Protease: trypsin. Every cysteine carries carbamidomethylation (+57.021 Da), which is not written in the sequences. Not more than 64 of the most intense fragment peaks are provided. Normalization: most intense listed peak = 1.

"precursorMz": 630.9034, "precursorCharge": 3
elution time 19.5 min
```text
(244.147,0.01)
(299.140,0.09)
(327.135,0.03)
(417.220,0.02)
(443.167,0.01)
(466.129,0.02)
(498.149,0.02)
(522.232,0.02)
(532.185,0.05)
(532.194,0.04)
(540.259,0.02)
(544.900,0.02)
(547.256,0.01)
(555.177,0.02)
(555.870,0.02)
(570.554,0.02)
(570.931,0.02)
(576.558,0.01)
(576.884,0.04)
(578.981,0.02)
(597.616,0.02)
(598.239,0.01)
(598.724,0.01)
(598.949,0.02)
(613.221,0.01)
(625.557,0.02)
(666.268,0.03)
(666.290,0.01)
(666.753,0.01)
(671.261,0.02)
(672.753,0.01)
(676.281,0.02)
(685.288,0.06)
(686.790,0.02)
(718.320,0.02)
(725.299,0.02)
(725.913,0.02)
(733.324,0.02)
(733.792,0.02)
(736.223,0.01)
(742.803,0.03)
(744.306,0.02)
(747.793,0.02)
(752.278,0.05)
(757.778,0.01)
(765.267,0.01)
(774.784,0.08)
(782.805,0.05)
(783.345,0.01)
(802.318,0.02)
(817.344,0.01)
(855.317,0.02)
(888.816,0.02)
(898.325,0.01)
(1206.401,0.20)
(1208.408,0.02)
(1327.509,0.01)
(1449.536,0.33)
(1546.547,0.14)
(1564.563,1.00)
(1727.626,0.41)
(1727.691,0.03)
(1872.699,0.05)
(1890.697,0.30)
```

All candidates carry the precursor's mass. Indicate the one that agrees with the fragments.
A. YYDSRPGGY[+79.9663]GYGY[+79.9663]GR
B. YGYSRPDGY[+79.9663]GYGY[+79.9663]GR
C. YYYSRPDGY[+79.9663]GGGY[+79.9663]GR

The answer is A, YYDSRPGGY[+79.9663]GYGY[+79.9663]GR. Matched b and y fragment ions: 10 for A, 5 for B and 5 for C.

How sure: 0.95
Ion assignments:
299.140,a2
327.135,b2
522.232,internal YDSR
532.194,y4
555.177,y9++
598.239,prec-H3PO4+++
598.724,b10++
685.288,b5
752.278,y6
855.317,y14-H2O++
1206.401,y10
1449.536,y12
1546.547,y13-H2O
1564.563,y13
1727.626,y14
1890.697,prec